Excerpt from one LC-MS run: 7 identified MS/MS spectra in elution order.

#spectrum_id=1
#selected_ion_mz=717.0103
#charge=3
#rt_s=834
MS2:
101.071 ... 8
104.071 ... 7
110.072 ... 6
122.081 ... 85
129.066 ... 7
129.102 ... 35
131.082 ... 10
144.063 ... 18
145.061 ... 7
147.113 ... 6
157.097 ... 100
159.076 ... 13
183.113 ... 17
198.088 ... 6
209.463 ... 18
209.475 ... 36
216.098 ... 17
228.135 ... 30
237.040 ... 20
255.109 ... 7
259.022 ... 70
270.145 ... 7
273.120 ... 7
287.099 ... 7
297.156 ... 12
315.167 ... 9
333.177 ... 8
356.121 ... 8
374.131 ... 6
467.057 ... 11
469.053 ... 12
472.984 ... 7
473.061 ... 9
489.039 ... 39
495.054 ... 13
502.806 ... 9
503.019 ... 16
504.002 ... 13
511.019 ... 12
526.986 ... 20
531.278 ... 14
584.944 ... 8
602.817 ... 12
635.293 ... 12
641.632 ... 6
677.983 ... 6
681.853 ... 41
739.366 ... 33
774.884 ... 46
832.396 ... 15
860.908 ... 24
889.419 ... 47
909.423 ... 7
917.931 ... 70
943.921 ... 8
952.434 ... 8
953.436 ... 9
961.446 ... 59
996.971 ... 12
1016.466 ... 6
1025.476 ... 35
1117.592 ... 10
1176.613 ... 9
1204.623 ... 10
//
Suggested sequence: VGASGGGDADSASGSGTRKPTGEK [99%]
Mods: none | Elemental formula: C84H141N29O37
Fragment ions: internal-GA-28 at 101.071, internal-GA at 129.066, a2 at 129.102, internal-AS-28 at 131.082, internal-SG at 145.061, y1 at 147.113, b2 at 157.097, internal-AS at 159.076, internal-GAS-18 at 198.088, internal-GAS at 216.098, b3 at 228.135, internal-GASG at 273.120, internal-GGGD at 287.099, b4-18 at 297.156, b4 at 315.167, y3 at 333.177, y5 at 531.278, y12^2 at 602.817, y14^2 at 681.853, y15^2 at 739.366, y16^2 at 774.884, y17^2 at 832.396, y18^2 at 860.908, y19^2 at 889.419, y20-17^2 at 909.423, y20^2 at 917.931, y21-18^2 at 952.434, y21^2 at 961.446, y22^2 at 996.971, y23-18^2 at 1016.466, y23^2 at 1025.476, y11 at 1117.592, y12 at 1204.623

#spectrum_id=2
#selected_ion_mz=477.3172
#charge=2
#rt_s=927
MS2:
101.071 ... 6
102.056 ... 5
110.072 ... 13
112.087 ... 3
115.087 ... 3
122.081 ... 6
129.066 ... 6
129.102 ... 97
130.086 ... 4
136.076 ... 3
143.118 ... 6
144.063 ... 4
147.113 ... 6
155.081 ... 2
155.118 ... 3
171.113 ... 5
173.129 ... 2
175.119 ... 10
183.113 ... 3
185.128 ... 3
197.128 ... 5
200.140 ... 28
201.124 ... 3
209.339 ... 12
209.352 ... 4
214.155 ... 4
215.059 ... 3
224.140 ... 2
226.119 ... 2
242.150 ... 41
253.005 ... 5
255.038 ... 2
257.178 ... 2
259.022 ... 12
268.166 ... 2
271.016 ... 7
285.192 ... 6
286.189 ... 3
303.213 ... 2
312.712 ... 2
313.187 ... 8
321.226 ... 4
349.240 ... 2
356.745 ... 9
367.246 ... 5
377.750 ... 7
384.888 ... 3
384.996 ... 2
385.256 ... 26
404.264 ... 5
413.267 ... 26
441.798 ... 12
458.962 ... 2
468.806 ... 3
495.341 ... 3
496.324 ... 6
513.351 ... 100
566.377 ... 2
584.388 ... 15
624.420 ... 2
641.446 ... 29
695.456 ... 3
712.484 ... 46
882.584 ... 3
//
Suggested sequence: AGIAKPLRK [99%]
Mods: none | Elemental formula: C43H80N14O10
Fragment ions: a2 at 101.071, immonium R-17 at 112.087, b2 at 129.066, y1-18 at 129.102, y1-17 at 130.086, internal-GI-28 at 143.118, y1 at 147.113, internal-GI at 171.113, internal-IA at 185.128, internal-AK at 200.140, a3 at 214.155, b3-18 at 224.140, b3 at 242.150, y4^2 at 257.178, a4 at 285.192, y2-17 at 286.189, y2 at 303.213, y5-17^2 at 312.712, b4 at 313.187, y5^2 at 321.226, y6^2 at 356.745, internal-PLR at 367.246, b8^2 at 404.264, y8^2 at 441.798, precursor-17^2 at 468.806, y4-18 at 495.341, y4-17 at 496.324, y4 at 513.351, y5-17 at 624.420, y5 at 641.446, y6-17 at 695.456, y6 at 712.484, y8 at 882.584

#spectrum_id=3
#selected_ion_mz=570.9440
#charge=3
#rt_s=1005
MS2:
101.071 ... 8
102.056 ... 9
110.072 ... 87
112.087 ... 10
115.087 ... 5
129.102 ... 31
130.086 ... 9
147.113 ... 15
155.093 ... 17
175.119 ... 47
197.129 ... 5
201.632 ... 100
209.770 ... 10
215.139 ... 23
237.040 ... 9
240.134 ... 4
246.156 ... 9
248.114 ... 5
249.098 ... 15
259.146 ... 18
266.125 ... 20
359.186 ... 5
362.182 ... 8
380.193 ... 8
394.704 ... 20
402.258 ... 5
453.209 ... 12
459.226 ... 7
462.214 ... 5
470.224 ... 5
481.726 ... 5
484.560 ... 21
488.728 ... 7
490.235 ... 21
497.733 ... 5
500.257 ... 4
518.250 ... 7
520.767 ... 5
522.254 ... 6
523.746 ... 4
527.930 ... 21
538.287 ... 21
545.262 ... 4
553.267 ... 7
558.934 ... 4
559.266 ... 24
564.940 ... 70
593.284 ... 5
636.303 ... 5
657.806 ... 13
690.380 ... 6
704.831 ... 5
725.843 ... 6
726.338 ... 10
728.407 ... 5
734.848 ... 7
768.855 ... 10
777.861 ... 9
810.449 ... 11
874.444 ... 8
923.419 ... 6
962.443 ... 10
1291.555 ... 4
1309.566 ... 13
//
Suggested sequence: ELHEREEAAEDARR [99%]
Mods: none | Elemental formula: C68H111N25O27
Fragment ions: a1 at 102.056, immonium H at 110.072, immonium R-17 at 112.087, y1 at 175.119, y3^2 at 201.632, a2 at 215.139, y4^2 at 259.146, y6^2 at 359.186, b3-18 at 362.182, b3 at 380.193, y7^2 at 394.704, y3 at 402.258, b7-18^2 at 453.209, y8^2 at 459.226, b7^2 at 462.214, b8-18^2 at 488.728, y12^3 at 490.235, b8^2 at 497.733, y4-17 at 500.257, y9^2 at 523.746, y13^3 at 527.930, precursor-18^3 at 564.940, y10-17^2 at 593.284, y11-17^2 at 657.806, y12-18^2 at 725.843, y12-17^2 at 726.338, y12^2 at 734.848, b13^2 at 768.855, b7 at 923.419, b11-18 at 1291.555, b11 at 1309.566

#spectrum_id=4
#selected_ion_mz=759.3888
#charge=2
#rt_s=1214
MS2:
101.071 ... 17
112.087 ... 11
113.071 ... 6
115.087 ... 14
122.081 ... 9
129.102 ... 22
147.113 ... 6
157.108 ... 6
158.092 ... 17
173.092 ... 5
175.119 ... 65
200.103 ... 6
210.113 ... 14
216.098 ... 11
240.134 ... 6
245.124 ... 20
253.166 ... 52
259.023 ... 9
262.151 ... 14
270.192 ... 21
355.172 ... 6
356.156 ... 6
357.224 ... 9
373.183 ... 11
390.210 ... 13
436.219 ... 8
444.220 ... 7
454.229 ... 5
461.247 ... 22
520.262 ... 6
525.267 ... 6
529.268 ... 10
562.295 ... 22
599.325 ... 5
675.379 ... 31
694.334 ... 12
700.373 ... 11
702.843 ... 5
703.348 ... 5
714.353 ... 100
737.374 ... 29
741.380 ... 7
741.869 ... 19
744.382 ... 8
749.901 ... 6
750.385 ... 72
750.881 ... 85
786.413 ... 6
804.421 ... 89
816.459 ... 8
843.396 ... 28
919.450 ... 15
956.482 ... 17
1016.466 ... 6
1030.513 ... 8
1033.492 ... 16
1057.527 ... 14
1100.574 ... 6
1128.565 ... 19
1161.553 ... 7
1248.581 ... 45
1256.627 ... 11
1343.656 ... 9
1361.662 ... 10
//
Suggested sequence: LRSQNDELTAQSR [99%]
Mods: none | Elemental formula: C60H104N22O24 | Source protein: Uncharacterized protein (BOX15_Mlig010720g2, A0A267EM05) | Location: 202-214
Fragment ions: immonium Q at 101.071, immonium R-17 at 112.087, y1-18 at 157.108, y1-17 at 158.092, internal-TA at 173.092, y1 at 175.119, internal-AQ at 200.103, internal-SQ at 216.098, y2-17 at 245.124, b2-17 at 253.166, y2 at 262.151, b2 at 270.192, b3 at 357.224, y3-17 at 373.183, y3 at 390.210, y4-17 at 444.220, y4 at 461.247, b9-18^2 at 520.262, b9^2 at 529.268, y5 at 562.295, b5 at 599.325, y6 at 675.379, y12-17^2 at 694.334, y12^2 at 702.843, y12^2 13C at 703.348, b6 at 714.353, precursor-18^2 at 750.385, precursor-17^2 at 750.881, y7-18 at 786.413, y7 at 804.421, b7 at 843.396, y8 at 919.450, b8 at 956.482, y9-17 at 1016.466, y9 at 1033.492, b9 at 1057.527, a10 at 1100.574, b10 at 1128.565, y10 at 1161.553, y11 at 1248.581, b11 at 1256.627, b12 at 1343.656

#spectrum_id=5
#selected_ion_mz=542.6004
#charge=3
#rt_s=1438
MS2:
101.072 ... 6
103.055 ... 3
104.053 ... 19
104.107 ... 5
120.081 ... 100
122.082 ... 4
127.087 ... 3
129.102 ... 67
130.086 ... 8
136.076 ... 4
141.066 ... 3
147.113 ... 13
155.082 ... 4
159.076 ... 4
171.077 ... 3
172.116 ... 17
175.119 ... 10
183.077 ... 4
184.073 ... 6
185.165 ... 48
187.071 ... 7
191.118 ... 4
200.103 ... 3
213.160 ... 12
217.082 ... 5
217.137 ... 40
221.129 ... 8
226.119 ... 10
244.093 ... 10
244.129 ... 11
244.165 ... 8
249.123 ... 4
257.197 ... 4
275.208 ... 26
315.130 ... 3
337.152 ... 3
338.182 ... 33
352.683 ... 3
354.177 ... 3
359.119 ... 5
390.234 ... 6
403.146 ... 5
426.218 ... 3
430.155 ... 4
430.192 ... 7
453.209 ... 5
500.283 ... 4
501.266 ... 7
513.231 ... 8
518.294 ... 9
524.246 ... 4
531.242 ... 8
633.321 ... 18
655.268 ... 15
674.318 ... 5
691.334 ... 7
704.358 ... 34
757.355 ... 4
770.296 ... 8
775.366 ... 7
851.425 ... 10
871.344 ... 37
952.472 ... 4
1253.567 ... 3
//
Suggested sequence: MIKDADTFADQDKK [99%]
Mods: none | Elemental formula: C69H112N18O25S
Fragment ions: immonium Q at 101.072, immonium M at 104.053, immonium F at 120.081, y1-18 at 129.102, y1-17 at 130.086, y1 at 147.113, internal-DA-28 at 159.076, internal-DA at 187.071, internal-DT at 217.082, a2 at 217.137, internal-TF-28 at 221.129, internal-DQ at 244.093, internal-KD at 244.129, internal-TF at 249.123, y2-18 at 257.197, y2 at 275.208, internal-ADQ at 315.130, y6^2 at 352.683, internal-DQD at 359.119, y3 at 390.234, internal-DADT at 403.146, y7^2 at 426.218, internal-ADQD at 430.155, internal-KDAD at 430.192, b8-17^2 at 453.209, y4-18 at 500.283, y4-17 at 501.266, y4 at 518.294, y5 at 633.321, b6 at 674.318, y12^2 at 691.334, y6 at 704.358, b7-18 at 757.355, b7 at 775.366, y7 at 851.425, y8 at 952.472, y11 at 1253.567

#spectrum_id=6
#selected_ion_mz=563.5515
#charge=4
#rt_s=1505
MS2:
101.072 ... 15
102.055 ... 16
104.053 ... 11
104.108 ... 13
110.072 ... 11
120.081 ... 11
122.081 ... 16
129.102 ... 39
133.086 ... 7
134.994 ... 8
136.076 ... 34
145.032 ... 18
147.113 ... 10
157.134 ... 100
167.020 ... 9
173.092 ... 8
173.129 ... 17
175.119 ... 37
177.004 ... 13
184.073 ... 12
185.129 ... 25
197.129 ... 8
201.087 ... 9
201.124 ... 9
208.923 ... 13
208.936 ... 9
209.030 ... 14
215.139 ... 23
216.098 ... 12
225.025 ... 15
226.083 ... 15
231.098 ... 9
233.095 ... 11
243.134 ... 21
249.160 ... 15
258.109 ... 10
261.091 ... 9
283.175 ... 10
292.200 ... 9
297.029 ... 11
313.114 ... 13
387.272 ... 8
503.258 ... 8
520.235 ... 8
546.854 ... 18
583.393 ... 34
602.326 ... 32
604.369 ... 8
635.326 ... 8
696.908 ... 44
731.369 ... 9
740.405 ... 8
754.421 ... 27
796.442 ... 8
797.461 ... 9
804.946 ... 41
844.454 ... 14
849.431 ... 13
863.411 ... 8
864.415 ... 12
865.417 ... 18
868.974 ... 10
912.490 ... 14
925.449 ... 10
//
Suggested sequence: AIENSQTDGQDRPKQPVVIR [99%]
Mods: none | Elemental formula: C94H159N31O33
Fragment ions: immonium Q at 101.072, immonium E at 102.055, a2 at 157.134, y1 at 175.119, b2 at 185.129, y5^2 at 292.200, y3 at 387.272, y9^2 at 546.854, y5 at 583.393, y10^2 at 604.369, y12^2 at 696.908, y13^2 at 754.421, y14^2 at 804.946, y15^2 at 868.974, y16^2 at 912.490

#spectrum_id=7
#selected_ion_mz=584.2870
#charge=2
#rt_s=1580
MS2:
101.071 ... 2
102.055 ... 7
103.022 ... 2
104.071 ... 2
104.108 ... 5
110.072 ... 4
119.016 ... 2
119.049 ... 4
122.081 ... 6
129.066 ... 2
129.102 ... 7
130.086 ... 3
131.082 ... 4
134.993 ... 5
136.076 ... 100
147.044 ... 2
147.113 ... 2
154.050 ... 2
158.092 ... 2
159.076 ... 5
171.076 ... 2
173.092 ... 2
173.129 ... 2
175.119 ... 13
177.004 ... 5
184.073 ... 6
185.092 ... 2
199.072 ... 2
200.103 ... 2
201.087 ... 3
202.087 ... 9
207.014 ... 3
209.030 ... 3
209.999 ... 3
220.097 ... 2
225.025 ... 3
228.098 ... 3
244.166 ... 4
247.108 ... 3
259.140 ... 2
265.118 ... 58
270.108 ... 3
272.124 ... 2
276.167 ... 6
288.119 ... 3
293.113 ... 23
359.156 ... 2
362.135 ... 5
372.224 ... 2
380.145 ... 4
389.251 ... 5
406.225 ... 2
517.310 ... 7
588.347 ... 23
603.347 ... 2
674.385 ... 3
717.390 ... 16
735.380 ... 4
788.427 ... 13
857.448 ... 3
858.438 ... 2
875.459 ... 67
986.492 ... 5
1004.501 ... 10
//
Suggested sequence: YESAEAQLTR [99%]
Mods: none | Elemental formula: C49H78N14O19
Fragment ions: immonium Q at 101.071, immonium E at 102.055, internal-SA-28 at 131.082, immonium Y at 136.076, y1-17 at 158.092, internal-SA at 159.076, internal-AE-28 at 173.092, y1 at 175.119, internal-AQ at 200.103, internal-AE at 201.087, y2-17 at 259.140, a2 at 265.118, internal-ESA-18 at 270.108, internal-AEA at 272.124, y2 at 276.167, internal-ESA at 288.119, b2 at 293.113, internal-SAEA at 359.156, b3-18 at 362.135, y3-17 at 372.224, b3 at 380.145, y3 at 389.251, y4 at 517.310, y5 at 588.347, y6 at 717.390, y7 at 788.427, y8-18 at 857.448, y8-17 at 858.438, y8 at 875.459, y9-18 at 986.492, y9 at 1004.501

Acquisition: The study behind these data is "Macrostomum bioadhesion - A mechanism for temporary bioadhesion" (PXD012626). The sample was obtained from Macrostomum lignano. Conditions of this sample: strain: DV1. The digest was prepared with trypsin. Note that the data were acquired on Q Exactive with HCD fragmentation.